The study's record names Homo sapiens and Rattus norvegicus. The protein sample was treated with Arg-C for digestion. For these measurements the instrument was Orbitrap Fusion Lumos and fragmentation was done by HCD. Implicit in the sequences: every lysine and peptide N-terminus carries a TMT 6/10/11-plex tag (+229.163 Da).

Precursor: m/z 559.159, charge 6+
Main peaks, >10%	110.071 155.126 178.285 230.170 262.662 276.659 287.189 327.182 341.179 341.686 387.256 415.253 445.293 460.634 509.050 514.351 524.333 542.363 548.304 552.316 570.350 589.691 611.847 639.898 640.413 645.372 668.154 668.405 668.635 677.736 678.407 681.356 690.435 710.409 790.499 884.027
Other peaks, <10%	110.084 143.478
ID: GQHEPSKPPPAGETVTGGFGAKKR
P(correct): 0.90
Modified residues: only the fixed ones
Formula: C138[13C]16H249N37[15N]4O41
Share of listed intensity explained: 60%
Backbone bonds with an ion: 11 of 23
From protein: Coiled-coil domain-containing protein 86 (CCDC86, Q9H6F5)
Position in protein: 191-214
Organism: Homo sapiens
Observed mass: 3348.910 Da
Residues the ladder does not order: P5-K7, P10-G12, T14-V15, G17-R24
Peak annotations: 639.898 is y8^2+, 690.435 is y9^2+, 460.634 is y9^3+, 790.499 is y11^2+, 570.350 is y12^3+, 645.372 is y15^3+, 677.736 is y16^3+, 287.189 is b1, 415.253 is b2, 552.316 is b3, 276.659 is b3^2+, 681.356 is b4, 341.179 is b4^2+, 611.847 is b7^2+, 387.256 is a2, 110.071 is imm(H), 230.170 is whole tag